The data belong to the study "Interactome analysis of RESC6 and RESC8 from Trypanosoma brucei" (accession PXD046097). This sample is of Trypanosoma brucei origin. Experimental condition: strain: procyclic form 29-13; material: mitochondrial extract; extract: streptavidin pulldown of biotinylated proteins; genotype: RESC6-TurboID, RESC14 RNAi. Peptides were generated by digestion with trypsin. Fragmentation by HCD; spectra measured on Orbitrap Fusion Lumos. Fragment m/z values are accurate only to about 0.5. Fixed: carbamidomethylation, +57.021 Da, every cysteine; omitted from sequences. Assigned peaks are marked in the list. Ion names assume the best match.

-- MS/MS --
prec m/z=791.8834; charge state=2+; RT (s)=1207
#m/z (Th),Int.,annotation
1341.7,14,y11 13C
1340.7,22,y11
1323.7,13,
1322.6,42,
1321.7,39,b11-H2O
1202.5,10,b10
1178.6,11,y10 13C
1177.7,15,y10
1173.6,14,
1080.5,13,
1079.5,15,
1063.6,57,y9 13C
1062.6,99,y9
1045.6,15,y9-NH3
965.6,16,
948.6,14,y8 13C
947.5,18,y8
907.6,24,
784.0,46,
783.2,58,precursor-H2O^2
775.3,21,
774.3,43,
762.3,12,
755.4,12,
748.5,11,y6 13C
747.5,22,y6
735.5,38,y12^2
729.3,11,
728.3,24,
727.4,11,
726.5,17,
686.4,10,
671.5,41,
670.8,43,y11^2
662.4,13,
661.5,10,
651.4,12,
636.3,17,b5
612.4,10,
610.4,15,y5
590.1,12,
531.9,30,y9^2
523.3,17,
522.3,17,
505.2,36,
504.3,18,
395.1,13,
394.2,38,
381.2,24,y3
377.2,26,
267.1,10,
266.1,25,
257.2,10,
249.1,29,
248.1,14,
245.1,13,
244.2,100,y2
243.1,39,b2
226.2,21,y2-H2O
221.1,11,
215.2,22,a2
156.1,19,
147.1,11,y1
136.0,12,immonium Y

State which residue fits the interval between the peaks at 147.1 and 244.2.
The interval measures 97.1 and matches proline (P), residue mass 97.1.

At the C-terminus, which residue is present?
K, that is, lysine.

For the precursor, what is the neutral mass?
1581.752 Da [(m/z − 1.00728) × 2].

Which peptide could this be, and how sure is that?
IEYDDAEHTKHPK
Estimated confidence: near certain
Alternative assignments: n/a

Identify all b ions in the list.
b2, b5 and b10.